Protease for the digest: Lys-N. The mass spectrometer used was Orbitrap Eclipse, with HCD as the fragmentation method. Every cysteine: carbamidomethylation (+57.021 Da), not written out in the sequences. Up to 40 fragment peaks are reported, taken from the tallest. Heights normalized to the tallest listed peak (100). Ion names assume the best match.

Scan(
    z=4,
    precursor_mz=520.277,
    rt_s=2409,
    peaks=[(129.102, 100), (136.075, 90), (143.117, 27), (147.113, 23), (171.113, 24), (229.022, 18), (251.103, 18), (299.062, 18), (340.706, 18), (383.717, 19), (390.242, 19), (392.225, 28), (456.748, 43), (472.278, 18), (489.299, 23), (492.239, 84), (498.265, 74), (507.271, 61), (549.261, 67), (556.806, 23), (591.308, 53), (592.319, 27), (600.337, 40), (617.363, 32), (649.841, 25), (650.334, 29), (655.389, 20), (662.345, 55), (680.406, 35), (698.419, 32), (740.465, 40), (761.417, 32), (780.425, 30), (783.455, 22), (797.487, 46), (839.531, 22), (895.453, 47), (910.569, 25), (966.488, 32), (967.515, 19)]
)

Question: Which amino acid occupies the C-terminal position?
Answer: K, lysine.

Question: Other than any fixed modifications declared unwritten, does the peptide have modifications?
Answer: The answer is no.

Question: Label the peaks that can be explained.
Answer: 129.102 = y1-H2O; 136.075 = Y immonium; 143.117 = int. VA-CO; 147.113 = y1; 171.113 = int. VA; 383.717 = b7-NH3 2+; 392.225 = b7 2+; 456.748 = b8 2+; 472.278 = y4-NH3; 489.299 = y4; 498.265 = b9-H2O 2+; 507.271 = b9 2+; 556.806 = b10 2+; 592.319 = b11 2+; 600.337 = y5-NH3; 617.363 = y5; 649.841 = b12 2+; 655.389 = b6; 780.425 = y6; 783.455 = b7; 895.453 = y7; 966.488 = y8

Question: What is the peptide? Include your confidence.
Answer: KRVEAAQETVADYQQTIK
Assignment confidence: confident

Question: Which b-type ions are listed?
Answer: b6, b7, b8, b9, b10, b11 and b12.